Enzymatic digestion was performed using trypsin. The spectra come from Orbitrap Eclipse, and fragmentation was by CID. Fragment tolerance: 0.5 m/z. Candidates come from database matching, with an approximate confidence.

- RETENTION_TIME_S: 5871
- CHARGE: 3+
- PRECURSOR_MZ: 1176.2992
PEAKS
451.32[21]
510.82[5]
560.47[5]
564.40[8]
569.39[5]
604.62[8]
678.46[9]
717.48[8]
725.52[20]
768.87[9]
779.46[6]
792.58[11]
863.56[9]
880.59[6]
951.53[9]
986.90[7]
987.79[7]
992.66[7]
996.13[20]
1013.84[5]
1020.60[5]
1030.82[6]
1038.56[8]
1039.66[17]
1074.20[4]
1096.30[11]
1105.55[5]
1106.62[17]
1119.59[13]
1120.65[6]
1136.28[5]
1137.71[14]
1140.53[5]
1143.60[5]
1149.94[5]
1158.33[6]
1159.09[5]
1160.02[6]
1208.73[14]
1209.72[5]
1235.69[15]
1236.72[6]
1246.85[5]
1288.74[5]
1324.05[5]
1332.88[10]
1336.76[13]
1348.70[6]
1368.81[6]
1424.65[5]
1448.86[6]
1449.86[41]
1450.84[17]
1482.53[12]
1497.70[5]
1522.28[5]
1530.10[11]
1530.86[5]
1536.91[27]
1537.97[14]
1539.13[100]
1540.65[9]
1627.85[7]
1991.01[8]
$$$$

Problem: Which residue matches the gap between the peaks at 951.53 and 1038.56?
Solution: Measured gap 87.03 versus residue mass 87.03: a match to serine (S).

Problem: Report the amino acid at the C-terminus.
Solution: It is lysine (K).

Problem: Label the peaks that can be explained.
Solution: y_1 451.32, y_2 564.40, b_8^2 569.39, y_3 678.46, b_4 717.48, y_10^2 or b_11^2 725.52, b_12^2 768.87, y_4 792.58, y_5 863.56, b_5 880.59, b_6 951.53, y_6 992.66, y_15^2 996.13, b_7-18 1020.60, b_7 1038.56, y_16^2 or b_17^2 1039.66, y_17^2 1096.30, y_7 1106.62, b_8-18 1119.59, b_8-18 iso1 1120.65, b_8 1137.71, y_18^2 1160.02, b_9 1208.73, b_9 iso1 1209.72, y_8 1235.69, y_8 iso1 1236.72, y_21^2 1288.74, b_22^2 1332.88, b_10 1336.76, y_9 1348.70, y_10 or b_11 1449.86, b_25^2 1482.53, b_26-18^2 1530.10, b_12 1536.91, b_12 iso1 1537.97, b_26^2 1539.13, y_15 1991.01

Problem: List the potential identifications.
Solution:
1) (+304.21)-AVEIYASVAQLSPLDSETLENEANNIK(+304.21), 99%